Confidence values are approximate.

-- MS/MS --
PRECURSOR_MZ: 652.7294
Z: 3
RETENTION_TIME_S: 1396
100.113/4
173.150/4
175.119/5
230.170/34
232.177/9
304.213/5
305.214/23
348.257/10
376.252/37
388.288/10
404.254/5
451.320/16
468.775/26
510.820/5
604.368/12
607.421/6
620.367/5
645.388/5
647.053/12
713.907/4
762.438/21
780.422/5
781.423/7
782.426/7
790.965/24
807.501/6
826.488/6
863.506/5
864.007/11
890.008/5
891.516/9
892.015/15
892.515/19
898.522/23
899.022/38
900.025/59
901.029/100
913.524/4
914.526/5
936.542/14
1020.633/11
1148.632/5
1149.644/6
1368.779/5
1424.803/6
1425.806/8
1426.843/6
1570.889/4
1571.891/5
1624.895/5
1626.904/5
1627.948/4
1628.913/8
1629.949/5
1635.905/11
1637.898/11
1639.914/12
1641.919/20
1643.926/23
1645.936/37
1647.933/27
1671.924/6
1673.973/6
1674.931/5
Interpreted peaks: y1+ +K[TMTpro] 451.320; y2+ +R 607.421; y2++ 304.213; y4+ +AE 807.501; y4++ 404.254; y5+ +E 936.542; y5++ 468.775; y8++ +PK[TMTpro]D 790.965; b1+ +[TMTpro]-A 376.252; b4+ +PK[TMTpro]D 1020.633; b4++ 510.820; a1+ 348.257; precursor-NH3+++ 647.053; int PK[TMTpro]D 645.388; intact tag 305.214
Proposed peptides:
1) [TMTpro]-APK[TMTpro]DEAERK[TMTpro]	almost certain
PTMs: a TMTpro tag on the N-terminus, a TMTpro tag on K3 and a TMTpro tag on K9; Error: +2.2 ppm; Measured neutral mass: 1955.166 Da; Order not fixed by the main ion series: P2-D4, A6-E7

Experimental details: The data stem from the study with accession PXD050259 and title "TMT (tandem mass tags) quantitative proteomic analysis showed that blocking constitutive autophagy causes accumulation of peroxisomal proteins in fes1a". Source organism: Arabidopsis thaliana. For digestion, trypsin was used. Instrument = Q Exactive HF; fragmentation = HCD.